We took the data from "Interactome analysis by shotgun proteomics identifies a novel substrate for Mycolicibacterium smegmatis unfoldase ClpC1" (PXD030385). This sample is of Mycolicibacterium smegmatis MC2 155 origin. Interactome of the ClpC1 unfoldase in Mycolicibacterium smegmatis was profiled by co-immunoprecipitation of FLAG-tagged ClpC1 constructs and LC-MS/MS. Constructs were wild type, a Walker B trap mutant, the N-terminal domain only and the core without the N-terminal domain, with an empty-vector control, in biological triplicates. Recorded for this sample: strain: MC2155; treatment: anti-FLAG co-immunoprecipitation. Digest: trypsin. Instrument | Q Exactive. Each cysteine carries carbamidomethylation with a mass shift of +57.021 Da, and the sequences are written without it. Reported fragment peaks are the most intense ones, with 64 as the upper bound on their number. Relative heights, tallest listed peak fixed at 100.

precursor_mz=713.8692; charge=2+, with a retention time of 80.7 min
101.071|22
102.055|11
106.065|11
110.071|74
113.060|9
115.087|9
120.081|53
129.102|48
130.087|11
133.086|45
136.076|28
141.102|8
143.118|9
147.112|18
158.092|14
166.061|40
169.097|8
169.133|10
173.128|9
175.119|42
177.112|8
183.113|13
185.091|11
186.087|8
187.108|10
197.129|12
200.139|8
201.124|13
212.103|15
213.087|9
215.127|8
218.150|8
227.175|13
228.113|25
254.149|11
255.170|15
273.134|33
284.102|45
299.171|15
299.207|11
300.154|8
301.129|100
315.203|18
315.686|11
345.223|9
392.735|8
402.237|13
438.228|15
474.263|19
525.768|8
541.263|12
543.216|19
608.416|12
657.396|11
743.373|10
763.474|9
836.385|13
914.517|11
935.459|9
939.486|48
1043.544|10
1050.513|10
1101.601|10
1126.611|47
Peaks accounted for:
- y1, 147.112
- y2, 218.150
- y3, 315.203
- y4, 402.237
- y7, 657.396
- y12, 1126.611
- b2, 301.129
- y1-H2O, 129.102
- y1-NH3, 130.087
- y2-H2O, 200.139
- y2-NH3, 201.124
- a2, 273.134
- internal PDGTVA, 541.263
- immonium H, 110.071
- immonium Y, 136.076
Likeliest peptide: YHPDGTVALASPAK
How sure: 99%
Other possibilities: none close
Modifications: none; Chemical formula: C64H99N17O20; Precursor mass error: -1.0 ppm; Bond coverage: 6 of 13; Protein match: 3-oxoacid CoA-transferase, A subunit (scoA, I7F9T4); Location: 138-151; Observed mass: 1425.724 Da; Residues whose order the peaks leave open: Y1-H2, P3-V7, A8-A10